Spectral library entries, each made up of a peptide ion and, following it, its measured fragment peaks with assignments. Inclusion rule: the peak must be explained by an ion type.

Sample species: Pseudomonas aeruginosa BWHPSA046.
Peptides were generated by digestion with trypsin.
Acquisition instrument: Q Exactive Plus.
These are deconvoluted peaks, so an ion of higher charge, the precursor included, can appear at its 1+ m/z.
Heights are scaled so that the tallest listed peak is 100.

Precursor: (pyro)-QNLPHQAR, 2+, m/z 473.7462
70.066 14 imm P
84.045 9 a1
86.097 75 imm L/I
101.072 2 imm Q
110.072 11 imm H
112.087 2 imm R-NH3
158.093 2 y1-NH3
175.119 23 y1
207.124 4 int PH-CO
226.084 2 b2
235.118 5 int PH
246.157 9 y2
256.141 8 y4²⁺
311.171 7 a3
339.169 2 b3
374.216 12 y3
511.274 11 y4
591.298 2 y5-NH3
608.326 100 y5
Match confidence: near certain, 99%

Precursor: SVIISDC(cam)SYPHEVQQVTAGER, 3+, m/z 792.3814
175.119 3 y1
187.108 25 b2
199.181 10 int II-CO
227.176 3 int II
235.119 3 int PH
300.191 23 b3
361.184 1 y3
364.160 1 int PHE
413.278 1 b4
432.220 2 y4
450.127 1 int SDC(cam)S
533.272 6 y5
757.375 3 y13²⁺
760.392 5 y7
800.895 3 y14²⁺
888.454 9 y8
987.520 13 y9
1029.972 1 y18-NH3²⁺
1116.562 10 y10
1253.626 10 y11
1350.676 80 y12
1760.801 15 y15
1875.828 21 y16
1944.846 7 y17-H2O
1962.859 100 y17
2075.941 54 y18
2189.026 26 y19
Match confidence: near certain, 99%